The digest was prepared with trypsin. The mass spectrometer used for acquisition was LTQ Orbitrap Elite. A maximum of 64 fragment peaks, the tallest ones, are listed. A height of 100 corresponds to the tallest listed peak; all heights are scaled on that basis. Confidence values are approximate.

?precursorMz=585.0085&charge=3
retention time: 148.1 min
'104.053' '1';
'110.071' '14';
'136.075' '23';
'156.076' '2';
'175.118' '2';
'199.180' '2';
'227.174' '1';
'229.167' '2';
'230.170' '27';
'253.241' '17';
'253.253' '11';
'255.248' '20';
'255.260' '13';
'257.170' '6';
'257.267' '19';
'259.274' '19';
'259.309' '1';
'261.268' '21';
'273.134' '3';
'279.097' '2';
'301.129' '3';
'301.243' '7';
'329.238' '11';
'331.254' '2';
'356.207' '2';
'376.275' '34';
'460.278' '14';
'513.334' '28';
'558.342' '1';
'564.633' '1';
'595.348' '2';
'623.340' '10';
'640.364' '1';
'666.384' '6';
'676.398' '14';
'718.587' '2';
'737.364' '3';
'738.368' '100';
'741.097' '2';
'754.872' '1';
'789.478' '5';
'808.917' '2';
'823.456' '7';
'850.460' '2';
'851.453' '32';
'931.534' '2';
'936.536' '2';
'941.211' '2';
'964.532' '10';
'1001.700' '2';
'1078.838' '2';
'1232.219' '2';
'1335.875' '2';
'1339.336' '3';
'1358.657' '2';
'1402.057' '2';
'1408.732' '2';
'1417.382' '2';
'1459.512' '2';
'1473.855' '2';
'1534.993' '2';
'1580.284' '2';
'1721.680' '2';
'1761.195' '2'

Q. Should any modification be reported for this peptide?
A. Yes, a TMT 6/10/11-plex tag on the N-terminus and a TMT 6/10/11-plex tag on K10.

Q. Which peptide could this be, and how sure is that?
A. (tmt)-VMYDLLLYHK(tmt) (secure, 99%)

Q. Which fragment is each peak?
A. 104.053 -> Imm-M; 110.071 -> Imm-H; 136.075 -> Imm-Y; 199.180 -> internal-LL-CO; 227.174 -> internal-LL; 230.170 -> tag ion; 257.170 -> y2++; 273.134 -> internal-YH-CO; 279.097 -> internal-YD; 301.129 -> internal-YH; 301.243 -> a1+; 329.238 -> b1+; 376.275 -> y1+; 460.278 -> b2+; 513.334 -> y2+; 595.348 -> a3+; 623.340 -> b3+; 676.398 -> y3+; 738.368 -> b4+; 789.478 -> y4+; 823.456 -> a5+; 851.453 -> b5+; 936.536 -> a6+; 964.532 -> b6+

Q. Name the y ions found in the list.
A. y1, y2, y3 and y4.

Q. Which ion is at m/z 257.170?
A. mz=257.170; ion=y2++; description=the last 2 residues (HK), charge 2+

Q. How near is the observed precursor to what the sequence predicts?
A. The mass error is -0.8 ppm, as the calculated m/z is 585.0089.